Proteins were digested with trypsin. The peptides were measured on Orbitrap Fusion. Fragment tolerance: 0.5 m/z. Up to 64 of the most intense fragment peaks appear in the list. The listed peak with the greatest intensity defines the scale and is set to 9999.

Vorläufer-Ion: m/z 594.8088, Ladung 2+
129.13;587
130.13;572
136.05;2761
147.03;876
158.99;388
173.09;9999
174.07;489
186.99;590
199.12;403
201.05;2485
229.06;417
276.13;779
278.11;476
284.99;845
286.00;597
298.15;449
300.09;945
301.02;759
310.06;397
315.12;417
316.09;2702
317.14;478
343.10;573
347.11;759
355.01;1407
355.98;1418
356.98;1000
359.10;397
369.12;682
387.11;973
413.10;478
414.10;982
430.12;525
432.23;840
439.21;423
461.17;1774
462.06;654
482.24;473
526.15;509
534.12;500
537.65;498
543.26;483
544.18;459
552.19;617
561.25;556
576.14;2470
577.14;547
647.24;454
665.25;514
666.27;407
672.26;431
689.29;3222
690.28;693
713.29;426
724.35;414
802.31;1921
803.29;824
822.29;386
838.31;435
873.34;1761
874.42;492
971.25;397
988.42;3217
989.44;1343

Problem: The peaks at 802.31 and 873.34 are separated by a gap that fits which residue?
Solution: Observed 71.03, residue mass 71.04, matched to alanine (A).

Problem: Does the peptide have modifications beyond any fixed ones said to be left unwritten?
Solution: None to report.

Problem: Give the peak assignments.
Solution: 147.03 (y1 +K); 276.13 (y2 +E); 347.11 (y3 +A); 461.17 (y4 +N); 576.14 (y5 +D); 689.29 (y6 +L); 802.31 (y7 +L); 873.34 (y8 +A); 988.42 (y9 +D); 201.05 (b2 +SL); 316.09 (b3 +D); 387.11 (b4 +A); 672.26 (y6-17); 298.15 (b3-18); 369.12 (b4-18); 482.24 (b5-18); 173.09 (a2); 359.10 (a4); 462.06 (y4 iso1); 577.14 (y5 iso1); 690.28 (y6 iso1); 803.29 (y7 iso1); 874.42 (y8 iso1); 989.44 (y9 iso1)

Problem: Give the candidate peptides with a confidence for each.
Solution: SLDALLDNAEK, 99%